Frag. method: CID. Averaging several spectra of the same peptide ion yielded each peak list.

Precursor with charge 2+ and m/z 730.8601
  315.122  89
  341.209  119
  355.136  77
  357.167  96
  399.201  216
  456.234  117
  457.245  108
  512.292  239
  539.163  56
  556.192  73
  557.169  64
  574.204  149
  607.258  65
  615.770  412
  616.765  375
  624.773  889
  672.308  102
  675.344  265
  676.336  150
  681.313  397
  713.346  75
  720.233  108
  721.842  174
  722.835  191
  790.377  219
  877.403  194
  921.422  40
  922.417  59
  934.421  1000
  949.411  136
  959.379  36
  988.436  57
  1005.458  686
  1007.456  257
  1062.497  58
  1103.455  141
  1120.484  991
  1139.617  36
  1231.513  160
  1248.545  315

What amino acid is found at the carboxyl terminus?
Arginine (R).

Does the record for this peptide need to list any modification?
None.

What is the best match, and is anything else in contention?
VLQDAGSDYLHSR - firm

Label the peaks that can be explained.
934.421 y8, 1120.484 y10, 624.773 y11^2, 1005.458 y9, 615.770 y11-H2O^2, 681.313 y12^2, 1248.545 y11, 675.344 y5, 512.292 y4, 790.377 y6, 399.201 y3, 877.403 y7, 721.842 prec-H2O^2, 1231.513 y11-NH3, 676.336 y5+i, 1103.455 y10-NH3, 949.411 b9, 341.209 b3, 456.234 b4, 672.308 y12-H2O^2, 357.167 int LQD, 315.122 int QDA, 1062.497 b10, 988.436 y9-NH3, 921.422 a9